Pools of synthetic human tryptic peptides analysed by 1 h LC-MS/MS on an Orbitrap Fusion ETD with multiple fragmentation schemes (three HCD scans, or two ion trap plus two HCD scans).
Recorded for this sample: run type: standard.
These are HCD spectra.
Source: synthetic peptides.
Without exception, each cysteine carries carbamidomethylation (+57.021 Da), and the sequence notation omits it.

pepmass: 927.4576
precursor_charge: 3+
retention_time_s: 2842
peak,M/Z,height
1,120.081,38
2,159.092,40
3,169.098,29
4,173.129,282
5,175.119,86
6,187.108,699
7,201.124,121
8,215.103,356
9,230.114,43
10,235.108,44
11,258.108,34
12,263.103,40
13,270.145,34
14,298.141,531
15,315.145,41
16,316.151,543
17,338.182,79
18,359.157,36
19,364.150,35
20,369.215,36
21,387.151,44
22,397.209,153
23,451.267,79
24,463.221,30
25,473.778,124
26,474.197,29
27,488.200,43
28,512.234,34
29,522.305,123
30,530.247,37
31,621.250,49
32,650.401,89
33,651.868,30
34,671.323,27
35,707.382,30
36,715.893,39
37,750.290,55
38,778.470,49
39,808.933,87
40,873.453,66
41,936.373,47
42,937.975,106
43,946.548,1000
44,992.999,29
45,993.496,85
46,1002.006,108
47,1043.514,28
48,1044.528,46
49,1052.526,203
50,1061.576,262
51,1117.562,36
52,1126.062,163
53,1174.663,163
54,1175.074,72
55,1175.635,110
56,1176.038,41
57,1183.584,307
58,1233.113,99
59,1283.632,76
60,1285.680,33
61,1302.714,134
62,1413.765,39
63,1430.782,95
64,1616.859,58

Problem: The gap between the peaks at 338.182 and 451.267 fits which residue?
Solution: Spacing 113.085 -> leucine or isoleucine (L/I), residue mass 113.084.

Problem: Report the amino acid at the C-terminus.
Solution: The residue is arginine (R).

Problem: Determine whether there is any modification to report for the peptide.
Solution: No modification to report.

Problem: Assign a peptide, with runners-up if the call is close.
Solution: DVTVDFTQEEWQQLDPAQKALYR (confidence 99%)

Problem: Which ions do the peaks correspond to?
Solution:
mz,ion
175.12,y(1) +R
338.18,y(2) +Y
451.27,y(3) +L
522.31,y(4) +A
650.40,y(5) +K
946.55,y(8) +PAQ
473.78,y(8) 2+
1061.58,y(9) +D
1174.66,y(10) +L
1302.71,y(11) +Q
651.87,y(11) 2+
1430.78,y(12) +Q
715.89,y(12) 2+
1616.86,y(13) +W
808.93,y(13) 2+
873.45,y(14) 2+ +E
937.98,y(15) 2+ +E
1002.01,y(16) 2+ +Q
1052.53,y(17) 2+ +T
1126.06,y(18) 2+ +F
1183.58,y(19) 2+ +D
1233.11,y(20) 2+ +V
1283.63,y(21) 2+ +T
215.10,b(2) +DV
316.15,b(3) +T
530.25,b(5) +VD
707.38,y(12)-NH3 2+
993.00,y(16)-H2O 2+
993.50,y(16)-NH3 2+
1043.51,y(17)-H2O 2+
1175.07,y(19)-NH3 2+
298.14,b(3)-H2O
397.21,b(4)-H2O
512.23,b(5)-H2O
187.11,a(2)
169.10,int(PA)
173.13,int(VT-CO)
201.12,int(VT)
230.11,int(TQ)
235.11,int(DF-CO)
258.11,int(QE)
263.10,int(DF)
315.15,int(WQ)
359.16,int(TQE)
364.15,int(DFT)
387.15,int(QEE)
463.22,int(TVDF)
488.20,int(TQEE)
120.08,immonium F
159.09,immonium W

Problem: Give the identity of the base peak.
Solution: m/z: 946.548 | Ion: y(8) | Description: the last 8 residues (PAQKALYR), charge 1+

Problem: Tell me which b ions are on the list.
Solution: b2, b3 and b5.

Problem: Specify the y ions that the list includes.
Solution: y1, y2, y3, y4, y5, y8, y9, y10, y11, y12, y13, y14, y15, y16, y17, y18, y19, y20 and y21.

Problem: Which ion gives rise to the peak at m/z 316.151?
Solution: m/z 316.151, ion b(3), the first 3 residues (DVT), charge 1+.